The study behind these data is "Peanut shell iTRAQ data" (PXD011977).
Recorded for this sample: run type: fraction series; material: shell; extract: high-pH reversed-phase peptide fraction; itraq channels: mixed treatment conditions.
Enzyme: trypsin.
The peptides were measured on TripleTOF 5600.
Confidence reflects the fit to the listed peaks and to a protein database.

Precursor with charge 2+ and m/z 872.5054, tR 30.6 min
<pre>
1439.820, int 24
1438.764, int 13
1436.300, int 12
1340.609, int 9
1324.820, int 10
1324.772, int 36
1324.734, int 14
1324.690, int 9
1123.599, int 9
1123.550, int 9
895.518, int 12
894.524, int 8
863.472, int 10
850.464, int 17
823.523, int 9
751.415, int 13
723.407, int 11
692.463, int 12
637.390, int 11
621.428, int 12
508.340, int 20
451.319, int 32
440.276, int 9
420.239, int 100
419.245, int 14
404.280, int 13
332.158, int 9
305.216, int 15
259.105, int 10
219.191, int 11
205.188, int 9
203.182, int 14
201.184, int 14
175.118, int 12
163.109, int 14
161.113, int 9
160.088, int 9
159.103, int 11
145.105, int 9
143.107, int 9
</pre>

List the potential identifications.
(itraq8)-DPYAVAMALGK(itraq8) (0.99)

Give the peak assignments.
y1 451.32 | y2 508.34 | y3 621.43 | y4 692.46 | y10 1324.77 | b1 420.24 | b5 850.46 | int PYA 332.16 | tag ion 305.22

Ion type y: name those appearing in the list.
y1, y2, y3, y4 and y10.

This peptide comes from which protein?
SH3 domain-containing protein (Ahy_B03g064569, A0A444ZZW2), residues 332 to 342.